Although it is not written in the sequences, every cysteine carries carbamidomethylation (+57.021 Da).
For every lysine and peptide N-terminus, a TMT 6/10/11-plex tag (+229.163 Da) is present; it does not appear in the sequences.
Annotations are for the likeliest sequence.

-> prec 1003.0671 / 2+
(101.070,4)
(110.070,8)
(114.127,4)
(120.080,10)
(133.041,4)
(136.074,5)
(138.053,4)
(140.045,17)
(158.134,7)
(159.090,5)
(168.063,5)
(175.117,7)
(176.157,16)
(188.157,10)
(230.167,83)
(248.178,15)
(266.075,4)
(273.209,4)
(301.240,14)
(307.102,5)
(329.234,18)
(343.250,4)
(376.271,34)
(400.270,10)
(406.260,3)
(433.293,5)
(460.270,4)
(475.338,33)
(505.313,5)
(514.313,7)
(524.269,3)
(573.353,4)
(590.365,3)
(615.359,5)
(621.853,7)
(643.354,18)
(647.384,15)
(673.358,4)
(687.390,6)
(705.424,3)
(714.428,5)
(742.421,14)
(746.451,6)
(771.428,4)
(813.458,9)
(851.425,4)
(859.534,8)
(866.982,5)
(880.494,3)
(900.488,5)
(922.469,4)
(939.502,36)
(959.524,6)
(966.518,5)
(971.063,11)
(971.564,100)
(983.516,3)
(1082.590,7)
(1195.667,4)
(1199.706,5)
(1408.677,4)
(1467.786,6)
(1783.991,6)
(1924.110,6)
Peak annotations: 376.27 y1 | 475.34 y2 | 590.37 y3 | 647.38 y4 | 746.45 y5 | 859.53 y6 | 329.23 b1 | 400.27 b2 | 514.31 b3 | 643.35 b4 | 742.42 b5 | 813.46 b6 | 900.49 b7 | 1199.71 y10-CH4SO | 1082.59 b9-CH4SO | 1195.67 b10-CH4SO | 301.24 a1 | 615.36 a4 | 714.43 a5 | 971.06 p-CH4SO 2+ | 230.17 tag ion
Likeliest peptide: VANEVASM(ox)VLVGDVK
Conf.: 99%
Modified residues: oxidation on M8
Molecular formula: C82[13C]8H155N19[15N]2O27S
Precursor error: -6.7 ppm
Share of listed intensity explained: 46%
Bonds covered: 13 of 14
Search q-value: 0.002
Source protein: ribose-phosphate diphosphokinase (NEMVEDRAFT_v1g180130, A7RNC7)
Location: 198-212

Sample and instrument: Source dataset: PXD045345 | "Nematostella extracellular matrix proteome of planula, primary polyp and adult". The sample was taken from Nematostella vectensis. The sample: material: decellularized mesoglea (extracellular matrix). Digestion was done with trypsin. Analysis was carried out on Q Exactive.